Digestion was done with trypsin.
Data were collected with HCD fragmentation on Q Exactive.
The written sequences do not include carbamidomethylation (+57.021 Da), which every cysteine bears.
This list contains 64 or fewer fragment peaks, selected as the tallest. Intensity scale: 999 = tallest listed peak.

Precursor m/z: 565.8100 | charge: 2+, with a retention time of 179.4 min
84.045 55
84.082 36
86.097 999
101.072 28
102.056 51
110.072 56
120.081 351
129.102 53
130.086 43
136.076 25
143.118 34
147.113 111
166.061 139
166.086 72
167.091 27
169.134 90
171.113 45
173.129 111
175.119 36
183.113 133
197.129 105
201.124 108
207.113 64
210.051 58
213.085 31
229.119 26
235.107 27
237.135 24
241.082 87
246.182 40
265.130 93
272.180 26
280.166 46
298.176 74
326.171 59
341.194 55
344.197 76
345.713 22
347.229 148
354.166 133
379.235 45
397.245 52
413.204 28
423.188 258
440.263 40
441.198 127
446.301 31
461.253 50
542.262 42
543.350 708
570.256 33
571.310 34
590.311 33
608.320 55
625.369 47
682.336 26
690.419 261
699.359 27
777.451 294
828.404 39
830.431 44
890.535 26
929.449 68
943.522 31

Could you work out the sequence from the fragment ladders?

The precursor at m/z 565.8100 with charge 2+ has a neutral mass of 1129.605 Da.

y fragments, read from the C-terminus, starting with one water and one proton (19.018):
y1 147.113: +128.095 = K
y2 246.182: +99.069 = V
y3 347.229: +101.047 = T
y4 446.301: +99.072 = V
y5 543.350: +97.049 = P
y6 690.419: +147.069 = F
y7 777.451: +87.032 = S
y8 890.535: +113.084 = L/I
Remainder from the last y ion to MH+: 240.08 = a stretch of undetermined residues

b ions: N-terminus first, starting mass one proton (1.007):
b? 241.082: +240.075 = a stretch of undetermined residues
b? 354.166: +113.084 = L/I
b? 441.198: +87.032 = S

Result: {240.075}LSFPVTVK, incomplete where a mass is shown. Leu and Ile weigh the same, so both are written L.

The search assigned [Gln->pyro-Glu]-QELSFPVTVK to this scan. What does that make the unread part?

240.075 Da is [Gln->pyro-Glu]-QE, whose residues add up to 240.075.
Peptide mass: 1129.602 Da (calculated).

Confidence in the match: firm
Fragment ions: 86.097 imm L/I, 543.350 y5, 120.081 imm F, 777.451 y7, 690.419 y6, 423.188 b4-H2O, 347.229 y3, 354.166 b3, 183.113 int LS-H2O, 441.198 b4, 173.129 int LS-CO, 147.113 y1, 201.124 int LS, 197.129 int PV, 169.134 int PV-CO, 241.082 b2, 344.197 int FPV, 298.176 int PVT, 207.113 int SF-CO, 326.171 a3, 84.045 a1, 129.102 y1-H2O, 397.245 int PVTV, 102.056 imm E, 280.166 int PVT-H2O, 130.086 y1-NH3, 246.182 y2, 84.082 imm K-NH3, 570.256 b5-H2O, 213.085 a2, 446.301 y4, 101.072 imm Q, 413.204 a4, 235.107 int SF, 890.535 y8, 272.180 y5²⁺, 345.713 y6²⁺